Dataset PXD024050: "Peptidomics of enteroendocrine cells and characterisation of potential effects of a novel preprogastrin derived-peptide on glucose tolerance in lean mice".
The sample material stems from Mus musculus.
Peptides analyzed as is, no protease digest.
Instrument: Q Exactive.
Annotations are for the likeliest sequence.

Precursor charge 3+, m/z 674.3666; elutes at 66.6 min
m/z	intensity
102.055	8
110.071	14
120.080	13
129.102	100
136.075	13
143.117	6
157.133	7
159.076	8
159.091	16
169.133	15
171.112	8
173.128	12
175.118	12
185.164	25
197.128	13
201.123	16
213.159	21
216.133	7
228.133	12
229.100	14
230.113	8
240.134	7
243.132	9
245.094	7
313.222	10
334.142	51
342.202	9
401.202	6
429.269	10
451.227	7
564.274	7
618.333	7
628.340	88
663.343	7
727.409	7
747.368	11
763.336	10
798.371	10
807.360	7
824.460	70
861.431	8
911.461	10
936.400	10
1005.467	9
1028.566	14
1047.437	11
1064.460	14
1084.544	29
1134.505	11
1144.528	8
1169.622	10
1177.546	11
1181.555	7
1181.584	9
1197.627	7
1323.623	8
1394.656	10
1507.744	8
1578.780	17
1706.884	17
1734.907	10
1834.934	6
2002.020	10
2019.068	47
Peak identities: y1 at 175.118 | y6 at 628.340 | y7 at 727.409 | y8 at 824.460 | y17 at 1734.907 | b2 at 159.076 | b11 at 1084.544 | b12 at 1197.627 | internal AAS at 230.113 | internal PAA at 240.134 | imm. E at 102.055
Possible peptides:
1) ASKPMKPAASDLPVPAEGVR 0.90
Modified residues: none; Theoretical neutral mass: 2020.0775 Da; Backbone bonds with an ion: 7 of 19; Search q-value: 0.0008; Protein's organism: Mus musculus; Neutral mass: 2020.078 Da; Order taken from the database: A1-S2, P4-D11, P15-V19